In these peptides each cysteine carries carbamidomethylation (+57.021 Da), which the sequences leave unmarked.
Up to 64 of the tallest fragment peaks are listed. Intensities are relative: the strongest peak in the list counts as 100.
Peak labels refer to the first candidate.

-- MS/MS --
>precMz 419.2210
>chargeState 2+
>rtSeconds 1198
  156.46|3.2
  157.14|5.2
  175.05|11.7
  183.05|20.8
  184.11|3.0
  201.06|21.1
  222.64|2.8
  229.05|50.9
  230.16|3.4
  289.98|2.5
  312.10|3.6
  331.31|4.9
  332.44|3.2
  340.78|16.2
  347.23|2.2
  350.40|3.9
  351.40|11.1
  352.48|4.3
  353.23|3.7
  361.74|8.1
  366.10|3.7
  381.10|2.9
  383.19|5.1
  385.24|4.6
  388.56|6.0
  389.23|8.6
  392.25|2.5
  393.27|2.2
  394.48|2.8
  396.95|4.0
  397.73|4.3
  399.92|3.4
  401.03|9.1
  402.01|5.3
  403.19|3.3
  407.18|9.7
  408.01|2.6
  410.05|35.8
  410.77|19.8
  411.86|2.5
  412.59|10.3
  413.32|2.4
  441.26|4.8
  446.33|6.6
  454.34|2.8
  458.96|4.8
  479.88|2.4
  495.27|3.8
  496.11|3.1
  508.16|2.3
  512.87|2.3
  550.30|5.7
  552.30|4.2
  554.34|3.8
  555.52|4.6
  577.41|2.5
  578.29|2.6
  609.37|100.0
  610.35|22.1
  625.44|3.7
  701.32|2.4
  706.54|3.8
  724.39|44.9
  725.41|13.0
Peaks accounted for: a2+ = 201.06 | b2+ = 229.05 | y3+ = 331.31 | b3+ = 392.25 | prec-H2O++ = 410.05 | y4+ = 446.33 | b5+ = 578.29 | y5+ = 609.37 | y5+ isotope = 610.35 | y6+ = 724.39 | y6+ isotope = 725.41
Peptide matches: {"IDYDALK": 0.90}
Elemental formula: C38H60N8O13 | Explained intensity: 52% | Backbone bonds with an ion: 5 of 6 | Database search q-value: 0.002 | Source protein: PROP1-like PPR domain-containing protein (TB927.1.2990, Q4GYS4) | Taxon: Trypanosoma brucei | Order not fixed by the main ion series: L6-K7

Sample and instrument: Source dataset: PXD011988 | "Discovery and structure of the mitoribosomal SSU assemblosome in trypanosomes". The sample under study is from Trypanosoma brucei brucei TREU927. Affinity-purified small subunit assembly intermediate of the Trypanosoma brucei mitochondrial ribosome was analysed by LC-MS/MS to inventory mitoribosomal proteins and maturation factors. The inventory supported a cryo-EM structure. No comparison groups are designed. Recorded for this sample: strain: TREU927; material: affinity-purified mitoribosomal small subunit assembly intermediate. Proteins were subjected to digestion with trypsin. Mass spectrometer used: LTQ Orbitrap Elite. Expect fragment mass errors of up to 0.5 m/z.